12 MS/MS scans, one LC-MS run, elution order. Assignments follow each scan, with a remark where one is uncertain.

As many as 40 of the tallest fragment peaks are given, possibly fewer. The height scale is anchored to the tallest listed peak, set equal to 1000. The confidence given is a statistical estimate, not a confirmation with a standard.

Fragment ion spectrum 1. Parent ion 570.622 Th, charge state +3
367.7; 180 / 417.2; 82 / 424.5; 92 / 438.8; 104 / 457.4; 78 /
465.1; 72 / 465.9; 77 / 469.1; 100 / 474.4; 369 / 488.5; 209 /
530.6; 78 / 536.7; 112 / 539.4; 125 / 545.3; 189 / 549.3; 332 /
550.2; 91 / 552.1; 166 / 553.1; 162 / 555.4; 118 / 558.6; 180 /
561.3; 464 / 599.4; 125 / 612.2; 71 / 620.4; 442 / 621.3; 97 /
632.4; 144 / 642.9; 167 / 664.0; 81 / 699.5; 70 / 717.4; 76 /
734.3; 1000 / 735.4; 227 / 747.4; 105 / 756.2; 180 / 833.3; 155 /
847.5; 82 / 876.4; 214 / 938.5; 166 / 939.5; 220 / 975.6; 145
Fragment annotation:
| m/z | ion |
|---|---|
| 549.3 | y(5) |
| 620.4 | y(6) |
| 367.7 | y(7)++ |
| 833.3 | y(8) |
| 539.4 | y(10)++ |
| 632.4 | b(5) |
| 747.4 | b(6) |
| 876.4 | b(7) |
| 438.8 | b(7)++ |
| 975.6 | b(8) |
| 488.5 | b(8)++ |
| 545.3 | b(9)++ |
| 717.4 | y(7)-NH3 |
| 417.2 | y(8)++ or y(4)-NH3 |
| 734.3 | y(7) or y(13)++ |
| 550.2 | y(5) isotope |
| 621.3 | y(6) isotope |
Leading candidate: LKNLYDEVNADESAK via the M+1 peak (0.90)
Modifications: none
Elemental formula: C73H117N19O28
Share of listed intensity explained: 52%
Bond coverage: 6 of 14
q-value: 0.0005
Organism: Bacillus subtilis

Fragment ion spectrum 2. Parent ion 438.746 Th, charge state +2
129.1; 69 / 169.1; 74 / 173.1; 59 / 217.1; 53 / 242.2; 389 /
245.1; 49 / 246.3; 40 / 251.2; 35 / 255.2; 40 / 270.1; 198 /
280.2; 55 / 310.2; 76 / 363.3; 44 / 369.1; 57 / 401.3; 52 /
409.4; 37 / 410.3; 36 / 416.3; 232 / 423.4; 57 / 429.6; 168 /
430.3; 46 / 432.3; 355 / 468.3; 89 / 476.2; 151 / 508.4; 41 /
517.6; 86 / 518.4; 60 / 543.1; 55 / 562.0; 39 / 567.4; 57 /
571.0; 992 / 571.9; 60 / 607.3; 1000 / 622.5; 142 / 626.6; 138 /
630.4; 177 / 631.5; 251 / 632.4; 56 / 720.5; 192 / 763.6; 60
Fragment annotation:
| m/z | ion |
|---|---|
| 310.2 | y(2) |
| 409.4 | y(3) |
| 508.4 | y(4) |
| 622.5 | y(5) |
| 255.2 | b(2) |
| 369.1 | b(3) |
| 468.3 | b(4) |
| 567.4 | b(5) |
| 129.1 | y(1)-H2O |
| 720.5 | y(6)-NH3 |
| 429.6 | precursor-H2O++ |
Leading candidate: [Delta:H(2)C(2)]-LDNVVYK (0.35); or none of these (0.65)

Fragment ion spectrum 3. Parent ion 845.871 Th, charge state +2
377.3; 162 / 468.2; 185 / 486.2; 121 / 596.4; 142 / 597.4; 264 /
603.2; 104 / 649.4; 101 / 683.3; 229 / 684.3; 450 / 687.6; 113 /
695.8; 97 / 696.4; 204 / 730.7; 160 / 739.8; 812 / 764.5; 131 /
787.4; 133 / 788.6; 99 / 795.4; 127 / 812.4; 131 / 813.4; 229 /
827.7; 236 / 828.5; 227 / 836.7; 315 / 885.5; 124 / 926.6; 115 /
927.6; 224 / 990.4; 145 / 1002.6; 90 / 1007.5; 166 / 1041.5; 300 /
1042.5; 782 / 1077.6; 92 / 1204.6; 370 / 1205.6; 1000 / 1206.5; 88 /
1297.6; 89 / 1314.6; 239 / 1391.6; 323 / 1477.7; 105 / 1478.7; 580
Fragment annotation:
| m/z | ion |
|---|---|
| 377.3 | y(3) |
| 597.4 | y(5) |
| 684.3 | y(6) |
| 813.4 | y(7) |
| 927.6 | y(8) |
| 1042.5 | y(9) |
| 1205.6 | y(10) |
| 1391.6 | y(11) |
| 696.4 | y(11)++ |
| 1478.7 | y(12) |
| 739.8 | y(12)++ |
| 486.2 | b(4) |
| 649.4 | b(5) |
| 764.5 | b(6) |
| 1007.5 | b(8) |
| 1314.6 | b(11) |
| 795.4 | y(7)-H2O |
| 787.4 | y(13)-H2O++ |
| 468.2 | b(4)-H2O |
| 990.4 | b(8)-NH3 |
| 1077.6 | b(9)-NH3 |
| 1297.6 | b(11)-NH3 |
| 836.7 | precursor-H2O++ |
| 1206.5 | y(10) isotope |
Leading candidate: VISWYDNESGYSN[Deamidated]R (0.95)
Modifications: deamidation on N13
Elemental formula: C74H103N19O27
Share of listed intensity explained: 72%
Bond coverage: 9 of 13
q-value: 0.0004
Organism: Bacillus subtilis

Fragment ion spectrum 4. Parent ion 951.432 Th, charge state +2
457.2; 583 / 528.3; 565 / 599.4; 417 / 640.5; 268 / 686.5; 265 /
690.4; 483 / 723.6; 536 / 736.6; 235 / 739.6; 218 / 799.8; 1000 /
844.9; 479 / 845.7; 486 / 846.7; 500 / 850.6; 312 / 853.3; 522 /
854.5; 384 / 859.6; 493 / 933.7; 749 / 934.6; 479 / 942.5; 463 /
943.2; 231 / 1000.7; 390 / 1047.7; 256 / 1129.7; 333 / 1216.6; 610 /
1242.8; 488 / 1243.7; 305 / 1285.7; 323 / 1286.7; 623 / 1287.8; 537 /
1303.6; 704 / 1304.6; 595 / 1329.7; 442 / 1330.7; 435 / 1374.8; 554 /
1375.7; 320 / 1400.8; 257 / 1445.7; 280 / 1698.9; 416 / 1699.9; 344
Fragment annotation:
| m/z | ion |
|---|---|
| 690.4 | y(6) |
| 853.3 | y(7) |
| 1000.7 | y(8) |
| 1129.7 | y(9) |
| 1216.6 | y(10) |
| 1303.6 | y(11) |
| 1374.8 | y(12) |
| 1445.7 | y(13) |
| 723.6 | y(13)++ |
| 846.7 | y(15)++ |
| 457.2 | b(4) |
| 528.3 | b(5) |
| 599.4 | b(6) |
| 686.5 | b(7) |
| 1698.9 | b(15) |
| 942.5 | precursor-H2O++ |
| 1304.6 | y(11) isotope |
| 1375.7 | y(12) isotope |
| 1699.9 | b(15) isotope |
Leading candidate: [Delta:H(2)C(2)]-LAMDAASSEFYNKEDGK (0.85); or none of these (0.15)
Modifications: an acetaldehyde adduct on the N-terminus
Share of listed intensity explained: 50%
Bond coverage: 10 of 16
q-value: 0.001
Organism: Bacillus subtilis

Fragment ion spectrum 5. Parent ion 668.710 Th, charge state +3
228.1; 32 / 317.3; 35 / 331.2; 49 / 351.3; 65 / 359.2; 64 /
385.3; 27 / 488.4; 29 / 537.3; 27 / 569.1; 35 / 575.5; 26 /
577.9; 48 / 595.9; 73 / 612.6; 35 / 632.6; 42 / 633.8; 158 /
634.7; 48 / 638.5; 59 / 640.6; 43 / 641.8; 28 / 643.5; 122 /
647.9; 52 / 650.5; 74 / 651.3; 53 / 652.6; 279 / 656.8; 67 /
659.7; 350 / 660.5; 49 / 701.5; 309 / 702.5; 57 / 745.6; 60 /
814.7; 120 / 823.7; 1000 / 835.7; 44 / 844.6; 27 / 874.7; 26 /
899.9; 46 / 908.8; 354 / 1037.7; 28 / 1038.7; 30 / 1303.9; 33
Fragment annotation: -
Leading candidate: unidentified

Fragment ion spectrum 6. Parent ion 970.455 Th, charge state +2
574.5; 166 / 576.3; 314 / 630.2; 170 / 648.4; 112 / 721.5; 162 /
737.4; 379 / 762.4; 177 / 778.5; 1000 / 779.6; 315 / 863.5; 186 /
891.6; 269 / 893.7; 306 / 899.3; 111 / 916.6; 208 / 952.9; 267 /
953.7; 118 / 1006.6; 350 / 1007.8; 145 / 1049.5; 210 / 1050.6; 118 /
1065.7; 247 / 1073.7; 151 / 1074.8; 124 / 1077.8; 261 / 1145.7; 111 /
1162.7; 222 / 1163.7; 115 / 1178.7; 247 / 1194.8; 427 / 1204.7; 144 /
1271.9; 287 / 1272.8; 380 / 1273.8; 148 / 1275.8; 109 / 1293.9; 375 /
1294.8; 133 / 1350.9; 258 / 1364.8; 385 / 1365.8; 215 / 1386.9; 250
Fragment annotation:
| m/z | ion |
|---|---|
| 574.5 | y(5) |
| 721.5 | y(6) |
| 778.5 | y(7) |
| 891.6 | y(8) |
| 1006.6 | y(9) |
| 1077.8 | y(10) |
| 1178.7 | y(11) |
| 1293.9 | y(12) |
| 1364.8 | y(13) |
| 576.3 | b(5) |
| 762.4 | b(7) |
| 863.5 | b(8) |
| 1049.5 | b(10) |
| 1162.7 | b(11) |
| 916.6 | b(9)-H2O |
| 779.6 | y(7) isotope |
| 1007.8 | y(9) isotope |
| 1050.6 | b(10) isotope |
| 1163.7 | b(11) isotope |
| 1294.8 | y(12) isotope |
| 1365.8 | y(13) isotope |
Leading candidate: [Carbamidomethyl]-FADNAADTADIGFDAQLK (0.60); or none of these (0.40)

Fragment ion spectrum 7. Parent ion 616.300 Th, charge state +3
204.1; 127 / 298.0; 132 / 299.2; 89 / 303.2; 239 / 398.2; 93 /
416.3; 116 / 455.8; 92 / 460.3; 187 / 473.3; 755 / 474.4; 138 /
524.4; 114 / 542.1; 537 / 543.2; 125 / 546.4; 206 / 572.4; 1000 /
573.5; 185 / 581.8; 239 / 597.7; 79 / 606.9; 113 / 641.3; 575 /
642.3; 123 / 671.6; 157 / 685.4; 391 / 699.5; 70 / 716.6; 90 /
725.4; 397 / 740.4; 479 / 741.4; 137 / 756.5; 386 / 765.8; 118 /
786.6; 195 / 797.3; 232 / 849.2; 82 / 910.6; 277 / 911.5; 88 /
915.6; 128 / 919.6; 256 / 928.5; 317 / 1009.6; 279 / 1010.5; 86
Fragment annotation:
| m/z | ion |
|---|---|
| 572.4 | y(4) |
| 685.4 | y(5) |
| 756.5 | y(6) |
| 919.6 | y(7) |
| 460.3 | y(7)++ |
| 524.4 | y(8)++ |
| 725.4 | y(12)++ |
| 699.5 | b(7) |
| 928.5 | b(9) |
| 546.4 | b(10)++ |
| 581.8 | b(11)++ |
| 716.6 | y(12)-H2O++ |
| 455.8 | b(9)-H2O++ |
| 573.5 | y(4) isotope |
Leading candidate: LGQVN[Deamidated]GETQYALDYFK (0.90)
Modifications: deamidation on N5
Elemental formula: C84H123N19O28
Share of listed intensity explained: 42%
Bond coverage: 7 of 15
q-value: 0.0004
Organism: Bacillus subtilis

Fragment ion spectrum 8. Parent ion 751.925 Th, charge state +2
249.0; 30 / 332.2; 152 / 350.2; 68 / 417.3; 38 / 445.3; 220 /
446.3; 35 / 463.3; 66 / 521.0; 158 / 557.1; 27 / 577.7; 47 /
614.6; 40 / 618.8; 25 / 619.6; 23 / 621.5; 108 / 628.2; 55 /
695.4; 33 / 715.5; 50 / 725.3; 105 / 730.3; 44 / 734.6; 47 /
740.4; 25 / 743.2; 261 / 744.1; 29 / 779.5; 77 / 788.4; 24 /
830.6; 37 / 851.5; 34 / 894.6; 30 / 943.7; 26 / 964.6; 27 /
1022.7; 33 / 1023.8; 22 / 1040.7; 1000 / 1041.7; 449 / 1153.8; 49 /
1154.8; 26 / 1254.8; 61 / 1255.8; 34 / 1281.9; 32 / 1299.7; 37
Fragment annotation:
| m/z | ion |
|---|---|
| 614.6 | y(6) |
| 715.5 | y(7) |
| 830.6 | y(8) |
| 943.7 | y(9) |
| 1040.7 | y(10) |
| 521.0 | y(10)++ |
| 1153.8 | y(11) |
| 577.7 | y(11)++ |
| 1254.8 | y(12) |
| 628.2 | y(12)++ |
| 249.0 | b(2) |
| 350.2 | b(3) |
| 463.3 | b(4) |
| 788.4 | b(7) |
| 1299.7 | b(12) |
| 1022.7 | y(10)-H2O |
| 332.2 | b(3)-H2O |
| 445.3 | b(4)-H2O |
| 1281.9 | b(12)-H2O |
| 743.2 | precursor-H2O++ |
| 446.3 | b(4)-H2O isotope |
| 1041.7 | y(10) isotope |
| 1154.8 | y(11) isotope |
| 1255.8 | y(12) isotope |
Leading candidate: TFTLPLDTPITVGK (0.99)
Modifications: none
Elemental formula: C70H115N15O21
Share of listed intensity explained: 81%
Bond coverage: 8 of 13
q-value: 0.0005
Organism: Bacillus subtilis

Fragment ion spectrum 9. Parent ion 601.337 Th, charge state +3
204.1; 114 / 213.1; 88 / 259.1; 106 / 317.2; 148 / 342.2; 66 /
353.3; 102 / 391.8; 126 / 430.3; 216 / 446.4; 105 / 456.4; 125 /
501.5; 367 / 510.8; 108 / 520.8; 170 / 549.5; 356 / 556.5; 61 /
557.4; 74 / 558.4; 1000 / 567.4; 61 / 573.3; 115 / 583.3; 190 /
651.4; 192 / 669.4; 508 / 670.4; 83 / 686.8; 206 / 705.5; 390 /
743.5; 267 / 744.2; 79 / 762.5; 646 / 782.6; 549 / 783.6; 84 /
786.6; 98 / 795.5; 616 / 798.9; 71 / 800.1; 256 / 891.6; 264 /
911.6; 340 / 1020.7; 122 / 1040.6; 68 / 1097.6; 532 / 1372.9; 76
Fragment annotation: -
Leading candidate: not identified

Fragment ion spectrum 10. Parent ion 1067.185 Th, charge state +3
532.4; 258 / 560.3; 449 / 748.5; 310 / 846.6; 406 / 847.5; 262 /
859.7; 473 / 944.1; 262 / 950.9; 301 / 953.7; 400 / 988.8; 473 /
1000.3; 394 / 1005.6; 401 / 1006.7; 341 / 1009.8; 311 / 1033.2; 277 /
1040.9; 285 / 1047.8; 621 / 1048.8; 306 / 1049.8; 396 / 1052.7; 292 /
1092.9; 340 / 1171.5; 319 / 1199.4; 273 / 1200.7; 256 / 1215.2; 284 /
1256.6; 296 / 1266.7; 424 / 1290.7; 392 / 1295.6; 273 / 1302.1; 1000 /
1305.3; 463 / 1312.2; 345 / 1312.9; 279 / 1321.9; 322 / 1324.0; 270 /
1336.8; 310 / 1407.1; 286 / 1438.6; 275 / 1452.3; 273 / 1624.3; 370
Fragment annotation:
| m/z | ion |
|---|---|
| 748.5 | y(7) |
| 1047.8 | y(10) |
| 1290.7 | y(13) |
| 1171.5 | y(23)++ |
| 1256.6 | y(25)++ |
| 1312.9 | y(26)++ |
| 859.7 | b(8) |
| 1048.8 | y(10) isotope |
Leading candidate: FLEADIGITGC[Carbamidomethyl]NFAIADTGSVSLVTNEGN[Deamidated]GR (0.40); or FLEADIGITGC[Carbamidomethyl]NFAIADTGSVSLVTN[Deamidated]EGNGR (0.25); or FLEADIGITGC[Carbamidomethyl]NFAIADTGSVSLVTNEGNGR via the M+1 peak (0.05); or none of these (0.30)

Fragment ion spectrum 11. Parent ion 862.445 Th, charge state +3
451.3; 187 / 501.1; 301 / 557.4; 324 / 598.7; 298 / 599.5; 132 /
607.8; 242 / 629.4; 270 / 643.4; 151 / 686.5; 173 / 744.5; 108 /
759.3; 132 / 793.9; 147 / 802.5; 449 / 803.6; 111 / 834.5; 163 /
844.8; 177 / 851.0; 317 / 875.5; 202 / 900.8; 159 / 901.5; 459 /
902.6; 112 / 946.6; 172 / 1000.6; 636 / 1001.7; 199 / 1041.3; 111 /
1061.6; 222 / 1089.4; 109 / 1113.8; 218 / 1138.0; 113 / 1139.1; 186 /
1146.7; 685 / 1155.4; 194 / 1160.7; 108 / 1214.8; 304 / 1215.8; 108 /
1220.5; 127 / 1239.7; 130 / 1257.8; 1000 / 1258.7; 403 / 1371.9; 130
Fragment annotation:
| m/z | ion |
|---|---|
| 643.4 | y(5) |
| 744.5 | y(6) |
| 875.5 | y(7) |
| 946.6 | y(8) |
| 1061.6 | y(9) |
| 1160.7 | y(10) |
| 1257.8 | y(11) |
| 629.4 | y(11)++ |
| 1371.9 | y(12) |
| 686.5 | y(12)++ |
| 793.9 | y(14)++ |
| 1155.4 | y(21)++ |
| 802.5 | b(7) |
| 901.5 | b(8) |
| 1000.6 | b(9) |
| 501.1 | b(9)++ |
| 1113.8 | b(10) |
| 557.4 | b(10)++ |
| 1214.8 | b(11) |
| 1089.4 | b(20)++ |
| 1139.1 | b(21)++ |
| 1220.5 | b(22)++ |
| 1239.7 | y(11)-H2O |
| 803.6 | b(7) isotope |
| 902.6 | b(8) isotope |
| 1001.7 | b(9) isotope |
| 1215.8 | b(11) isotope |
| 1258.7 | y(11) isotope |
Leading candidate: [Delta:H(2)C(2)]-YSPDSIIVVLTNPVDAMTYAVYK (0.75); or none of these (0.25)

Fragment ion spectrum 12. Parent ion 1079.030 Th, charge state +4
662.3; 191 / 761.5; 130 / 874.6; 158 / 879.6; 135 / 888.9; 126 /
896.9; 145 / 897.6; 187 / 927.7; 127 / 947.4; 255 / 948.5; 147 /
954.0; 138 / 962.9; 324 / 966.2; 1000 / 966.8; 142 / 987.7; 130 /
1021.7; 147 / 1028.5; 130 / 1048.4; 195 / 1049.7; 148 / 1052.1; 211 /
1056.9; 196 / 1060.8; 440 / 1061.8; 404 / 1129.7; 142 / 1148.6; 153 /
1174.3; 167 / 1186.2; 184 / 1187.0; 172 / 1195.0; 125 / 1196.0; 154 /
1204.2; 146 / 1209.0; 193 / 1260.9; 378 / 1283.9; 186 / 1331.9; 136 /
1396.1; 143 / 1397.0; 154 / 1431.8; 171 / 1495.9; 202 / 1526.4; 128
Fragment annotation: -
Leading candidate: no confident match

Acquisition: The sample analysed here came from Bacillus subtilis subsp. subtilis str. 168. enzyme=trypsin. The experiment used CID for fragmentation. Fragments were measured at unit resolution, so match them within 0.5 m/z.